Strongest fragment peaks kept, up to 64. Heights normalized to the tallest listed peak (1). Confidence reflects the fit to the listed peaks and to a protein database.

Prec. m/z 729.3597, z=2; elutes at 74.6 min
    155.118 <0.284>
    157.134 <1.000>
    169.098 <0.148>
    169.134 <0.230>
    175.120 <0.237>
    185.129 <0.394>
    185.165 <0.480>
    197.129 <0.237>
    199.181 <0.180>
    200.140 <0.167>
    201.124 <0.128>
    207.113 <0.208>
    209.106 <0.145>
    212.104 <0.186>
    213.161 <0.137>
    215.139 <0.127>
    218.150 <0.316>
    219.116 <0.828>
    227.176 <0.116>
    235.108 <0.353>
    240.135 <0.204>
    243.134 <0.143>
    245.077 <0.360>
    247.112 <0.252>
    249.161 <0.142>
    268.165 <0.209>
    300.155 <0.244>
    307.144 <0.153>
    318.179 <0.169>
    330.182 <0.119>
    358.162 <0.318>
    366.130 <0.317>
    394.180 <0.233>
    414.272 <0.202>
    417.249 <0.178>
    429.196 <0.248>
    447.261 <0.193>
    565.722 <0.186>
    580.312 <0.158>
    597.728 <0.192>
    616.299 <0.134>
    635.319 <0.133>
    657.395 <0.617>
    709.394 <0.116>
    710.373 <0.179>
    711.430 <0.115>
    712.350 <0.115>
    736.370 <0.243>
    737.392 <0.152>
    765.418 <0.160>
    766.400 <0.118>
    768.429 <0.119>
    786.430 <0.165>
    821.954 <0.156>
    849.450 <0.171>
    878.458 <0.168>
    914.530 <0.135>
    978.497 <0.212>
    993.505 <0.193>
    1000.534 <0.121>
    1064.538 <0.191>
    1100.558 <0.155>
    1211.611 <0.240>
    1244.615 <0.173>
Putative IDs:
1. M[Oxidation]VFAADNLYVGNK: confident
Chemical formula: C65H100N16O20S
Explained intensity: 18%
Backbone bonds with an ion: 6 of 12
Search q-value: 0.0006
Protein match: Odorant binding protein (fmxg11J9, C0SQ82)
Stretches of unproven order: M1-V2, A5-L8, G11-K13
Explained peaks:
a2: 219.116
b2: 247.112
y11: 1211.611
b3: 394.180
y9: 993.505
y10: 1064.538
y4: 417.249
y3: 318.179
y5: 580.312
b3-64: 330.182

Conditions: The biological material was derived from Bombyx mori. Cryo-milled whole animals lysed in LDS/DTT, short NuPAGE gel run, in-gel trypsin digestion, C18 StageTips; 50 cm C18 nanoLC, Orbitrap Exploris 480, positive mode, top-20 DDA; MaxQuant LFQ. The sample: material: whole animal; time: pupa, day 3 post-pupation; stage: pupa. The proteins underwent trypsin digestion. Mass spectrometer: Orbitrap Exploris 480. Fragmentation method: HCD.